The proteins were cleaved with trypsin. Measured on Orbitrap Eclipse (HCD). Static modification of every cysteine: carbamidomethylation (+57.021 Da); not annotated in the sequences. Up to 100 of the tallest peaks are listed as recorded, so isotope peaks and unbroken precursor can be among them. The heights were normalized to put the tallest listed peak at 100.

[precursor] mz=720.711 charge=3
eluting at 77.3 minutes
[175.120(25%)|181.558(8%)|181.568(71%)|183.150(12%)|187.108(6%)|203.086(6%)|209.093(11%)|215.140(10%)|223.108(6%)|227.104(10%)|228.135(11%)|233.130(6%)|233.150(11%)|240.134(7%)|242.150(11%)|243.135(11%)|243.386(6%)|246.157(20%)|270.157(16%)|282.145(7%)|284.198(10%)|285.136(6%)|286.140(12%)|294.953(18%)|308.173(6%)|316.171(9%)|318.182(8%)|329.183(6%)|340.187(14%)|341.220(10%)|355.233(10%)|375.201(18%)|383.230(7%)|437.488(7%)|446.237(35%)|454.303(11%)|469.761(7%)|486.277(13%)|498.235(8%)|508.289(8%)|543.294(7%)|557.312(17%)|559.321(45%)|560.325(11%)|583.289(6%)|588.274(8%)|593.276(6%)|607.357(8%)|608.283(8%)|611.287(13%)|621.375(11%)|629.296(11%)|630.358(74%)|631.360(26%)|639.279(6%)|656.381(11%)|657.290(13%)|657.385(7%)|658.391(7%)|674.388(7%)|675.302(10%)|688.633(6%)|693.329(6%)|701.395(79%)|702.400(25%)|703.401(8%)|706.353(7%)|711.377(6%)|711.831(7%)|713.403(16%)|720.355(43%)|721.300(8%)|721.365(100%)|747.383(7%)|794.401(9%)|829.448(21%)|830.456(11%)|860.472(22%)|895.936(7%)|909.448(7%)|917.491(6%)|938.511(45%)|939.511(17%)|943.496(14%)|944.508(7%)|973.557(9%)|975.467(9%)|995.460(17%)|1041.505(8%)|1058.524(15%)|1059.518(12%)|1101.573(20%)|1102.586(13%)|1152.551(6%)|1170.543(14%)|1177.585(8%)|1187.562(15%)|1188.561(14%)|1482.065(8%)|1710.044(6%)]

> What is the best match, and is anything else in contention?
MAIK(ac)AVGFIEDNQAAIAEAR (confidence 99%)

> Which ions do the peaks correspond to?
175.12 y1, 246.16 y2, 375.20 y3, 446.24 y4, 559.32 y5, 630.36 y6, 701.40 y7, 829.45 y8, 943.50 y9, 1058.52 y10, 1187.56 y11, 203.09 b2, 316.17 b3, 486.28 b4, 557.31 b5, 656.38 b6, 713.40 b7, 860.47 b8, 973.56 b9, 1041.51 y10-NH3, 1170.54 y11-NH3, 270.16 b5-H2O++, 543.29 b10-NH3++, 215.14 IE-CO internal, 228.14 AVG internal, 242.15 K(ac)A internal, 243.14 IE internal, 284.20 IK(ac) internal, 318.18 GFI internal, 341.22 K(ac)AV internal, 355.23 AIK(ac) internal, 454.30 IK(ac)AV internal, 560.33 y5 13C, 631.36 y6 13C, 657.39 b6 13C, 702.40 y7 13C, 703.40 y7 13C2, 830.46 y8 13C, 1188.56 y11 13C